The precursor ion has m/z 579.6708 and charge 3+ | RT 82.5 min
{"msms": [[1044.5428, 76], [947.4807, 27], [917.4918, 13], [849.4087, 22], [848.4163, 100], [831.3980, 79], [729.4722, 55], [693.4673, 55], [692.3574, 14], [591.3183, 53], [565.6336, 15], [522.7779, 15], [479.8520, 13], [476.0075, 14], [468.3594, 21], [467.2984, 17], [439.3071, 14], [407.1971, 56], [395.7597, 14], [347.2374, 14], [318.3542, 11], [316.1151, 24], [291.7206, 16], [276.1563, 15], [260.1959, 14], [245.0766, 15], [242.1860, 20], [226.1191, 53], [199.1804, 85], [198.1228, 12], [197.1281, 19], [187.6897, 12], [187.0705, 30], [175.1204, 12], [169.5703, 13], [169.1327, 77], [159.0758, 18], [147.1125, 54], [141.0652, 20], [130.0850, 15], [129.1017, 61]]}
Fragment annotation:
* 147.1125 = y1 +K
* 276.1563 = y2 +E
* 407.1971 = y3 +M
* 591.3183 = y5 +AI
* 848.4163 = y7 +QE
* 947.4807 = y8 +V
* 1044.5428 = y9 +P
* 522.7779 = y9^2
* 468.3594 = b4
* 693.4673 = b6 +PQ
* 347.2374 = b6^2
* 395.7597 = b7^2 +P
* 129.1017 = y1-H2O
* 130.0850 = y1-NH3
* 831.3980 = y7-NH3
* 169.1327 = b3-H2O^2
* 199.1804 = a2
* 197.1281 = int. PV
* 198.1228 = int. PQ-CO
* 226.1191 = int. PQ
* 242.1860 = int. LK
* 467.2984 = int. KLPQ
Putative peptide: LLKLPQPVQEAIMEK
Match confidence: very high
Chemical formula: C79H137N19O22S
Share of listed intensity explained: 73%
Backbone bonds with an ion: 8 of 14
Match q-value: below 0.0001
Protein match: Nucleoid occlusion protein (noc, P37524)
Protein positions: 167-181
Protein's organism: Bacillus subtilis
Observed mass: 1735.991 Da
Residues whose order the peaks leave open: L1-L4, P5-Q6, Q9-E10, A11-I12

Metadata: The study covers Escherichia coli and Bacillus subtilis subsp. subtilis 6051-HGW. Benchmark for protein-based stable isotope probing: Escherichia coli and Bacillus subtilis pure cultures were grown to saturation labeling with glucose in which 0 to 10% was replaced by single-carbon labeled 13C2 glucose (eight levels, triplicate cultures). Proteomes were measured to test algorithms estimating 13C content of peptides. For digestion, trypsin was used. Fragmentation was carried out by HCD, with Q Exactive Plus as the instrument.